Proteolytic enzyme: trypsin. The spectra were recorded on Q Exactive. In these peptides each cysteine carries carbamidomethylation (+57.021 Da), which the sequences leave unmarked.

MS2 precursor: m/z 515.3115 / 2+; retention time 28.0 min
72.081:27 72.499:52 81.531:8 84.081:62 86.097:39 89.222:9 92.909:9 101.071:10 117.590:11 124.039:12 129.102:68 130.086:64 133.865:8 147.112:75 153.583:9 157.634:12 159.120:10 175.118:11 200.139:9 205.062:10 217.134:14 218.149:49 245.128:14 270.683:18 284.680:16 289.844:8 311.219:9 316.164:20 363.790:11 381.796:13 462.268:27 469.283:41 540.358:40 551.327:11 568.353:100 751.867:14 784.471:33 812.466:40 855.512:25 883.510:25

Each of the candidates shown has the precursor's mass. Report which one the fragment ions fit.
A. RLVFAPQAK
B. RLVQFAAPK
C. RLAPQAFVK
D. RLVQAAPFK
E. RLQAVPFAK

(E)

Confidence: almost certain
Assigned peaks: 147.112 (y1+) | 218.149 (y2+) | 462.268 (y4+) | 469.283 (b4+) | 568.353 (b5+) | 284.680 (b5++) | 812.466 (b7+) | 883.510 (b8+) | 129.102 (y1-H2O+) | 130.086 (y1-NH3+) | 200.139 (y2-H2O+) | 551.327 (b5-NH3+) | 540.358 (a5+) | 855.512 (a8+) | 217.134 (int PF-CO) | 245.128 (int PF) | 316.164 (int PFA) | 72.081 (imm(V)) | 84.081 (imm(K-NH3)) | 86.097 (imm(L/I)) | 101.071 (imm(Q))